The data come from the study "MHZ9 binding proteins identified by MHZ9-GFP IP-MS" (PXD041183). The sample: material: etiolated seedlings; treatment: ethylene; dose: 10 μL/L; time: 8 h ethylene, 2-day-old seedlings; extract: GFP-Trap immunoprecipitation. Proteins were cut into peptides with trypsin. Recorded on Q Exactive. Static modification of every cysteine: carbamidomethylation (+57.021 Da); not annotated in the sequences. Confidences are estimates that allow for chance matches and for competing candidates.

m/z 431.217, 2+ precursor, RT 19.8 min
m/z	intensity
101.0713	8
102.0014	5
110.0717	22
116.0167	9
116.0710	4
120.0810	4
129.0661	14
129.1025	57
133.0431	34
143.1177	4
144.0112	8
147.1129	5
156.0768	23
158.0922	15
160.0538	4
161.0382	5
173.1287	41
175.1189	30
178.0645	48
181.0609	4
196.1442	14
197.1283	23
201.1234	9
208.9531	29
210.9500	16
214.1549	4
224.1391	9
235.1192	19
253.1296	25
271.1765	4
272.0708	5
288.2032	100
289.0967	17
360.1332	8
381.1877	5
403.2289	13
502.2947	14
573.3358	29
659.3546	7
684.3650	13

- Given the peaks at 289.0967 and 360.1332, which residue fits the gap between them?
  The gap comes to 71.0365. The residue that fits is alanine (A), residue mass 71.0371.

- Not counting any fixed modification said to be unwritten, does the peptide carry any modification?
  Nope.

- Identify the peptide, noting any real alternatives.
  CQAVDLR
How sure: confident

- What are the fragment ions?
  y1 +R at 175.1189 | y2 +L at 288.2032 | y3 +D at 403.2289 | y4 +V at 502.2947 | y5 +A at 573.3358 | b2 +CQ at 289.0967 | b3 +A at 360.1332 | y1-NH3 at 158.0922 | y2-NH3 at 271.1765 | y6-NH3 at 684.3650 | b2-NH3 at 272.0708 | a1 at 133.0431 | immonium Q at 101.0713